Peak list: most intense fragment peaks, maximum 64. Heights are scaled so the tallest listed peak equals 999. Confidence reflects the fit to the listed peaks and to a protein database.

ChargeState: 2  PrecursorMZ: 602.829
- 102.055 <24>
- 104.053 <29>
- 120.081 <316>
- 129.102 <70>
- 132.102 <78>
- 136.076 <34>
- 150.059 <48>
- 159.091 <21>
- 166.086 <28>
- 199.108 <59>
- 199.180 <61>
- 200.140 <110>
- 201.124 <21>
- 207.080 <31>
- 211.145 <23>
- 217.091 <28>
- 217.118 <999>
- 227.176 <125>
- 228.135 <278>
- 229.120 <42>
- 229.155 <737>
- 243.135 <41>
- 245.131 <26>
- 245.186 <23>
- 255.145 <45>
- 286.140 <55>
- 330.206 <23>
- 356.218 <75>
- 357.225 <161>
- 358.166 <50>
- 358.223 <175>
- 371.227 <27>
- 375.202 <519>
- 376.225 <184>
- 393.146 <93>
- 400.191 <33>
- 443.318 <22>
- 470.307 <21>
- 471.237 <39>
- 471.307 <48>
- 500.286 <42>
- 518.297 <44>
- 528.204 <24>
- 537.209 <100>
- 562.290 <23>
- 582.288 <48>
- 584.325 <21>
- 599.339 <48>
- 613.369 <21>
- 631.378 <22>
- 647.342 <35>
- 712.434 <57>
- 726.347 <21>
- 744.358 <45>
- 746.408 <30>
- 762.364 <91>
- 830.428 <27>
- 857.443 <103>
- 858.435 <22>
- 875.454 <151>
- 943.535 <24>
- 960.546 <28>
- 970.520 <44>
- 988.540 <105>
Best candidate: EFKLEDILPT
Confidence in the match: very strong, 99%
Mods: none
Theoretical neutral mass: 1203.6387 Da
Matched intensity: 36%
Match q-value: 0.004
Protein: Adenylosuccinate synthetase (purA, A0A1M6D4E7)
Position in protein: 179-188
Observed mass: 1203.643 Da
Fragment annotation: 102.055 a1 | 120.081 immonium F | 199.108 y2-H2O | 217.118 y2 | 330.206 y3 | 371.227 int(KLE) | 500.286 b4-H2O | 518.297 b4 | 647.342 b5 | 744.358 b6-H2O | 762.364 b6 | 857.443 b7-H2O | 858.435 b7-NH3 | 875.454 b7 | 960.546 a8 | 970.520 b8-H2O | 988.540 b8

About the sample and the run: Digestion protease: trypsin. MS instrument: Orbitrap Exploris 480 | fragmentation: HCD.